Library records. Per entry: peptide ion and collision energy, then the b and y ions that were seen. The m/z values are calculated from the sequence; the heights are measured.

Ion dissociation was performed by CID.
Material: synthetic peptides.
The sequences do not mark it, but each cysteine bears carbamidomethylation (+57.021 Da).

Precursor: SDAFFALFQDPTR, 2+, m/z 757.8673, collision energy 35
274.103 7 b3
276.167 2 y2
373.219 79 y3
382.190 1 y6^2
421.172 15 b4
474.251 2 y8^2
488.246 92 y4
547.785 4 y9^2
568.240 25 b5
616.305 84 y5
621.319 45 y10^2
639.277 42 b6
656.838 8 y11^2
714.351 1 y12^2
752.361 1 b7
763.373 72 y6
876.457 100 y7
899.430 57 b8
947.495 97 y8
1027.488 61 b9
1094.563 59 y9
1142.515 29 b10
1239.568 1 b11
1241.631 6 y10
1312.668 1 y11
1340.616 3 b12

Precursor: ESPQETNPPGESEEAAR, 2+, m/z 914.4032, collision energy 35
317.193 1 y3
424.691 1 y8^2
442.193 1 b4
446.236 1 y4
473.217 1 y9^2
521.744 2 y10^2
571.236 3 b5
575.278 1 y5
662.310 5 y6
672.284 2 b6
786.326 19 b7
791.353 1 y7
806.366 42 y15^2
848.374 3 y8
849.882 1 y16^2
883.379 4 b8
945.427 13 y9
1042.480 100 y10
1156.523 18 y11
1166.496 1 b11
1257.571 10 y12
1382.571 1 b13
1386.613 4 y13
1511.613 1 b14
1514.672 1 y14
1582.650 1 b15

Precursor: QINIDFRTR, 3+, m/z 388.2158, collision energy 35
175.119 1 y1
216.638 1 y3^2
242.150 1 b2
276.167 1 y2
290.172 100 y4^2
347.685 41 y5^2
356.193 1 b3
404.227 6 y6^2
432.268 3 y3
444.240 1 b7^2
461.249 23 y7^2
469.277 1 b4
517.791 2 y8^2
579.336 1 y4
584.304 10 b5